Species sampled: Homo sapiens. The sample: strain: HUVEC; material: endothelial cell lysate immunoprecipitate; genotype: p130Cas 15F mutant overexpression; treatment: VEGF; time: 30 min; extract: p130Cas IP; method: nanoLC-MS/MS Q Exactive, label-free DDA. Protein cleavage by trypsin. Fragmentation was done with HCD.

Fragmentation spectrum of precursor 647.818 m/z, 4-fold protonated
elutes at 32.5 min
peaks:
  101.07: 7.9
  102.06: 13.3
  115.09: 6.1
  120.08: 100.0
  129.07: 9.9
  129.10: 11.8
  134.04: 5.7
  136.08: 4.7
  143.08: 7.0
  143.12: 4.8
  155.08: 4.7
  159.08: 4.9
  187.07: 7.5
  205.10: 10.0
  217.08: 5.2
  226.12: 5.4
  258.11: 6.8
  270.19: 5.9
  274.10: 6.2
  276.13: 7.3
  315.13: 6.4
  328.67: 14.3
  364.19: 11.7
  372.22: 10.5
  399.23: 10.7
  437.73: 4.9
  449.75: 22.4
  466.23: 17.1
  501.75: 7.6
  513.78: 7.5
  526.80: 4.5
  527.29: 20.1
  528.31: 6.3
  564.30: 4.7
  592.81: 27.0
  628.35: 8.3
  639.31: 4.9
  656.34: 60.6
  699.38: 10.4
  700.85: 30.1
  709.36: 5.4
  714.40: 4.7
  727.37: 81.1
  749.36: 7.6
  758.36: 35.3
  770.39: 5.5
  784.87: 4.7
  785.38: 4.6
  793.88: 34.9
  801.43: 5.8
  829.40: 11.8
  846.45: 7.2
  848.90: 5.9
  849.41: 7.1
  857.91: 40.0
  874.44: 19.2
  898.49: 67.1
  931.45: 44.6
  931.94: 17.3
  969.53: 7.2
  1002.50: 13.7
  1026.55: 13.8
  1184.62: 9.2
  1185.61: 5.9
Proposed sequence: RLEQEAFGAADSEGTGAPSWRPQK 99%
Formula: C111H170N34O38 | Monoisotopic mass: 2587.2415 Da | Explained intensity: 93% | Bond coverage: 18 of 23 | From protein: Ras-interacting protein 1 (RASIP1, Q5U651) | Residues: 262-285 | Precursor neutral mass: 2587.243 Da
Peak identities:
y3	372.22
y5	714.40
y6	801.43
y7	898.49
y7 2+	449.75
y8	969.53
y9	1026.55
y9 2+	513.78
y10 2+	564.30
y11	1184.62
y11 2+	592.81
y13 2+	700.85
y14 2+	758.36
y15 2+	793.88
y16 2+	829.40
y17 2+	857.91
b2	270.19
b3	399.23
b4	527.29
b5	656.34
b5 2+	328.67
b6	727.37
b6 2+	364.19
b7	874.44
b7 2+	437.73
b8	931.45
b8 2+	466.23
b9	1002.50
b9 2+	501.75
y1-H2O	129.10
y14-H2O 2+	749.36
y17-H2O 2+	848.90
b5-NH3	639.31
b6-H2O	709.36
a5	628.35
a6	699.38
a7	846.45
int AA-CO	115.09
int GA	129.07
int AA	143.08
int GT	159.08
int AD	187.07
int FG	205.10
int SE	217.08
int PQ	226.12
int EQ	258.11
int ADS	274.10
int AFG	276.13
int GAAD	315.13
imm(Q)	101.07
imm(E)	102.06
imm(F)	120.08
y17-H2O 2+ isotope	849.41